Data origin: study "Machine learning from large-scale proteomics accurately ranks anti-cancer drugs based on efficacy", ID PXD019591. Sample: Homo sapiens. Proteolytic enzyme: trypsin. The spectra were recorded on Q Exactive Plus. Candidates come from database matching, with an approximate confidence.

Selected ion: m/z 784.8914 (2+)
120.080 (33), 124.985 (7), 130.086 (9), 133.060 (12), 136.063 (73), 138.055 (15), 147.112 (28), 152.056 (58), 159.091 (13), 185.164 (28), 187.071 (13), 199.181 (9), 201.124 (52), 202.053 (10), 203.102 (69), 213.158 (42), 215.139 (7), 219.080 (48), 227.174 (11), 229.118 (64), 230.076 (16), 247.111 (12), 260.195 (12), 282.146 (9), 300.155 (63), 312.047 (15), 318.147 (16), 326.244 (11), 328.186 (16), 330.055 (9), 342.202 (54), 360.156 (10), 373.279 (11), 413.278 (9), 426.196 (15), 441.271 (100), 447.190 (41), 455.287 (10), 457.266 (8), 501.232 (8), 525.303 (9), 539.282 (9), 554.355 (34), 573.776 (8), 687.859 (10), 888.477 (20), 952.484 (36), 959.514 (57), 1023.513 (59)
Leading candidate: DLAM(ox)VASDMM(ox)VLLK - possible, 50%; else DLAM(ox)VASDM(ox)MVLLK - possible, 50%
Too few site-determining ions to place the modification firmly.
Species: Homo sapiens
Annotation (best match):
m/z 147.11: y1
m/z 260.20: y2
m/z 373.28: y3
m/z 952.48: y8
m/z 1023.51: y9
m/z 229.12: b2
m/z 300.16: b3
m/z 447.19: b4
m/z 130.09: y1-NH3
m/z 888.48: y8-CH4SO
m/z 959.51: y9-CH4SO
m/z 282.15: b3-H2O
m/z 201.12: a2
m/z 318.15: internal AM(ox)V
m/z 326.24: internal VLL